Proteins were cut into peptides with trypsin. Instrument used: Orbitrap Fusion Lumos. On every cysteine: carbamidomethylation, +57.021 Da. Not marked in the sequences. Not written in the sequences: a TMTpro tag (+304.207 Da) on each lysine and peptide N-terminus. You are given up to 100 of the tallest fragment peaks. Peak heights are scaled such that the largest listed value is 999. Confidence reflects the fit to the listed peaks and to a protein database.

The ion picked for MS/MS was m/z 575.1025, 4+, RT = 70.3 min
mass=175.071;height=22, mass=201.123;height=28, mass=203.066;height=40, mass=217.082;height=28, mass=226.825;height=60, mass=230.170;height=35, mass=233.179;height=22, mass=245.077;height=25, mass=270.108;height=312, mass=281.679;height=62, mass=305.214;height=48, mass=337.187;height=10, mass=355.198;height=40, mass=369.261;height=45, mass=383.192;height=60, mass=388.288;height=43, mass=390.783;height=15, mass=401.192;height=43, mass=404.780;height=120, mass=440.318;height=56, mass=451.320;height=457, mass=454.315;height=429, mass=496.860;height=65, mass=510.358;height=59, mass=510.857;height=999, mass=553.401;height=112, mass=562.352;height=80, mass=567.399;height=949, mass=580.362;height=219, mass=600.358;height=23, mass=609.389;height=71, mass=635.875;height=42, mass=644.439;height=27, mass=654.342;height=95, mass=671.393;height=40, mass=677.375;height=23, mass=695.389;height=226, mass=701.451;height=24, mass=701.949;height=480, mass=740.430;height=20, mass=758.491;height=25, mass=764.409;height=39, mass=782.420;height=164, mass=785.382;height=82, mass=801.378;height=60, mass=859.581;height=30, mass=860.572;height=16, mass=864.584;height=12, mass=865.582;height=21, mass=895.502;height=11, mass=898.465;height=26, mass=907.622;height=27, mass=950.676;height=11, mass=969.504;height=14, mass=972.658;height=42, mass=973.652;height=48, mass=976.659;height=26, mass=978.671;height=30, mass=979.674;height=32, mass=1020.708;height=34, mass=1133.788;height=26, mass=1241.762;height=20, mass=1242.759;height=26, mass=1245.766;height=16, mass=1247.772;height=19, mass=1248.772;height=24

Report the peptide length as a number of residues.
The peptide is 13 residues long.

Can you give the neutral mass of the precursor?
The expression (m/z − 1.00728) × 4 evaluates to 2296.381 Da.

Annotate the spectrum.
mz,ion
510.857,b4 2+
567.399,b5 2+
701.949,b8 2+
451.320,y1
454.315,b3 2+
270.108,internal-PGD
695.389,y3
580.362,y2
782.420,y4
404.780,b2 2+
562.352,y2-H2O
281.679,y2-H2O 2+
383.192,internal-LPGD
305.214,whole tag
369.261,b1 2+
203.066,internal-SD
764.409,y4-H2O
1020.708,b4
217.082,internal-DE-CO
201.123,internal-LS
907.622,b3
644.439,b7 2+
1133.788,b5
245.077,internal-DE
758.491,b9 2+
677.375,y3-H2O
175.071,internal-SD-CO
895.502,y5

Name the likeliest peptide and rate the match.
KAVLLPGDLSDEK
Estimated confidence: 0.99
Apparently also in the isolation window: YADM[Oxidation]LAMSAK (3+, m/z 575.64): y3 609.389, b3 654.342, y4 740.430, b4 801.378